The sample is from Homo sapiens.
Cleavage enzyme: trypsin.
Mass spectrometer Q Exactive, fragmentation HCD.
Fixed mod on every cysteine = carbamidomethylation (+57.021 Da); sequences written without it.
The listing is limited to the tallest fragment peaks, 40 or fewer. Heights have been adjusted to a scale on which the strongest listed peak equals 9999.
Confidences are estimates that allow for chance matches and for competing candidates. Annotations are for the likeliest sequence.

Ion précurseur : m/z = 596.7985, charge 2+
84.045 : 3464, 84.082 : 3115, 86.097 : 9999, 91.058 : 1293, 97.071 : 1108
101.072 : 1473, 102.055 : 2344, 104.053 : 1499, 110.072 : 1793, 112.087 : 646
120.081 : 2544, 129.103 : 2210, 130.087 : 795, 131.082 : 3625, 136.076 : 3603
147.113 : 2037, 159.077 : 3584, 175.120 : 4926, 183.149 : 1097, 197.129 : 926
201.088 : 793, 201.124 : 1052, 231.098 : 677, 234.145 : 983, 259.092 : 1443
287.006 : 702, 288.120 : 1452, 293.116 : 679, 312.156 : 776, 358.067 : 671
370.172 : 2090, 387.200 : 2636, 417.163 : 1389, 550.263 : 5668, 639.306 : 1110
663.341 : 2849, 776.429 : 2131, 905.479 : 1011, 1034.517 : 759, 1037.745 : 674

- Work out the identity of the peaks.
  175.120 y1 +R
387.200 y3 +PD
550.263 y4 +Y
663.341 y5 +I
776.429 y6 +L
905.479 y7 +E
1034.517 y8 +E
159.077 b2 +SA
288.120 b3 +E
417.163 b4 +E
370.172 y3-NH3
131.082 a2
201.088 int AE
231.098 int EE-CO
259.092 int EE
84.045 immonium E-H2O
86.097 immonium L/I
102.055 immonium E
112.087 immonium R-NH3
136.076 immonium Y

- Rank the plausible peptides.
  SAEELIYPDR
ID confidence: 99%

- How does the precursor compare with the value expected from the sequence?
  Error +4.4 ppm vs. calculated m/z 596.7959.

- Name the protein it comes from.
  Procollagen-lysine,2-oxoglutarate 5-dioxygenase 1 (PLOD1, Q02809), residues 127 to 136.

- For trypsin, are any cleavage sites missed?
  No missed sites.

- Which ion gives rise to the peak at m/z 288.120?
  The peak at m/z 288.120 is assigned to b3, which represents the first 3 residues (SAE), charge 1+.